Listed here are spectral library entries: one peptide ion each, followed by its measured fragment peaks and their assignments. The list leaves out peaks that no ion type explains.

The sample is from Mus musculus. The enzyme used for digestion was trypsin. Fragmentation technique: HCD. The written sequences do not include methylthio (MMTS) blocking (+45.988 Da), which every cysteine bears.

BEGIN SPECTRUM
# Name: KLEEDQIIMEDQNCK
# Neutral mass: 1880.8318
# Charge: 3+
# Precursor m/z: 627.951
147.113 [2%] "y1"
217.137 [7%] "int IM-CO"
233.095 [3%] "int ME-CO"
243.134 [2%] "int LE"
244.093 [5%] "int DQ"
245.131 [2%] "int IM"
261.090 [5%] "int ME"
296.110 [5%] "y2"
355.125 [3%] "int EDQ-H2O"
357.177 [2%] "int DQI"
358.135 [2%] "int DQN"
371.229 [3%] "b3"
372.182 [5%] "b6(2+)"
373.135 [4%] "int EDQ"
376.117 [2%] "int MED"
410.152 [10%] "y3"
457.164 [4%] "y7(2+)"
482.262 [2%] "b4-H2O"
500.271 [4%] "b4"
502.178 [4%] "int EEDQ"
520.201 [4%] "y4-H2O"
521.184 [8%] "y4-NH3"
538.211 [10%] "y4"
653.238 [26%] "y5"
715.362 [2%] "a6"
725.346 [8%] "b6-H2O"
726.331 [10%] "b6-NH3"
743.357 [67%] "b6"
764.270 [7%] "y6-H2O"
782.280 [50%] "y6"
828.446 [11%] "a7"
838.430 [7%] "b7-H2O"
839.419 [8%] "b7-NH3"
856.441 [85%] "b7"
895.308 [3%] "y7-H2O"
896.297 [4%] "y7-NH3"
913.321 [100%] "y7"
941.527 [2%] "a8"
951.515 [2%] "b8-H2O"
952.503 [2%] "b8-NH3"
969.525 [21%] "b8"
1026.404 [34%] "y8"
1100.564 [3%] "b9"
1139.489 [2%] "y9"
END SPECTRUM
Chance of being right: 0.99